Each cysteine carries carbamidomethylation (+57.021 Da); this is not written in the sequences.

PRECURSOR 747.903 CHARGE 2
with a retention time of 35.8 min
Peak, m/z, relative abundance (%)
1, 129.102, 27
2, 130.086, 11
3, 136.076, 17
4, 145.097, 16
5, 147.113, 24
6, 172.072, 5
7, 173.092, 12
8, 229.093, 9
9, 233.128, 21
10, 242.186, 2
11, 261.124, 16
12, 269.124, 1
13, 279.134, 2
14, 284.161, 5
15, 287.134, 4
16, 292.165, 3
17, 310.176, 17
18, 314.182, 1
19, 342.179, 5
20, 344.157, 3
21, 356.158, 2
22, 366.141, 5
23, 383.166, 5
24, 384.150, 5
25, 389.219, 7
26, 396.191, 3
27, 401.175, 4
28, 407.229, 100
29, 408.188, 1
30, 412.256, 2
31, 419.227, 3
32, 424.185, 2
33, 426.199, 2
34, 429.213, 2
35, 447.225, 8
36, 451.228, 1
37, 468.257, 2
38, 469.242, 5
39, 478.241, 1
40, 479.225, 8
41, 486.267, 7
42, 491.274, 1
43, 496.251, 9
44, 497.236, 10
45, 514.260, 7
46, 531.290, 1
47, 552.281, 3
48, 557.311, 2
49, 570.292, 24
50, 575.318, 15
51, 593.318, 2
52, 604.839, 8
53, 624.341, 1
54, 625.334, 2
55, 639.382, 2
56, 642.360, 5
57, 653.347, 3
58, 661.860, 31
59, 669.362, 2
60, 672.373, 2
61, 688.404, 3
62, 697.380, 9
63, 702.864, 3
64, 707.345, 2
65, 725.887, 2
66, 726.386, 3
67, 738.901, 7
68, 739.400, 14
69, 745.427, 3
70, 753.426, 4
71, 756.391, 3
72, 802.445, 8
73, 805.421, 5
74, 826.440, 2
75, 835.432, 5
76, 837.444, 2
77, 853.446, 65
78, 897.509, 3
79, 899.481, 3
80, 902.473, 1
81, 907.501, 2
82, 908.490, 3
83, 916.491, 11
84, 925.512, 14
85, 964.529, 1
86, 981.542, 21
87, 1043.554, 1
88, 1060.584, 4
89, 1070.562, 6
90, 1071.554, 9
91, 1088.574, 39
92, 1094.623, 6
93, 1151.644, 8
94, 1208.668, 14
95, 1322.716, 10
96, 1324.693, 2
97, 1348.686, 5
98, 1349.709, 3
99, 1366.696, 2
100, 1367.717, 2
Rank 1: TANGGLKPSVYPYK
Match probability: 99%
Mods: none; Elemental formula: C69H107N17O20; Explained intensity: 83%; Organism: Homo sapiens; Precursor neutral mass: 1493.791 Da
Peak annotations:
| m/z | ion |
|---|---|
| 147.113 | y1 |
| 310.176 | y2 |
| 407.229 | y3 |
| 570.292 | y4 |
| 669.362 | y5 |
| 756.391 | y6 |
| 853.446 | y7 |
| 981.542 | y8 |
| 491.274 | y8++ |
| 1094.623 | y9 |
| 1151.644 | y10 |
| 1208.668 | y11 |
| 604.839 | y11++ |
| 1322.716 | y12 |
| 661.860 | y12++ |
| 697.380 | y13++ |
| 173.092 | b2 |
| 287.134 | b3 |
| 344.157 | b4 |
| 401.175 | b5 |
| 514.260 | b6 |
| 642.360 | b7 |
| 826.440 | b9 |
| 925.512 | b10 |
| 1088.574 | b11 |
| 593.318 | b12++ |
| 1348.686 | b13 |
| 129.102 | y1-H2O |
| 130.086 | y1-NH3 |
| 292.165 | y2-H2O |
| 389.219 | y3-H2O |
| 552.281 | y4-H2O |
| 835.432 | y7-H2O |
| 653.347 | y12-NH3++ |
| 269.124 | b3-H2O |
| 383.166 | b5-H2O |
| 384.150 | b5-NH3 |
| 496.251 | b6-H2O |
| 497.236 | b6-NH3 |
| 624.341 | b7-H2O |
| 625.334 | b7-NH3 |
| 907.501 | b10-H2O |
| 908.490 | b10-NH3 |
| 1070.562 | b11-H2O |
| 1071.554 | b11-NH3 |
| 145.097 | a2 |
| 486.267 | a6 |
| 1060.584 | a11 |
| 738.901 | precursor-H2O++ |
| 172.072 | int NG |
| 229.093 | int NGG |
| 233.128 | int YP-CO |
| 242.186 | int LK |
| 261.124 | int YP |
| 284.161 | int PSV |
| 342.179 | int NGGL |
| 412.256 | int KPSV |
| 424.185 | int YPY |
| 447.225 | int PSVY |
| 707.345 | int PSVYPY |
| 136.076 | imm Y |

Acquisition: Sample origin: Homo sapiens. The sample: strain: U2OS; treatment: hydroxyurea; time: 24 h; extract: His10-SUMO-2 conjugate purification (denaturing). The protein sample was treated with trypsin for digestion. Tandem mass spectra were obtained by HCD.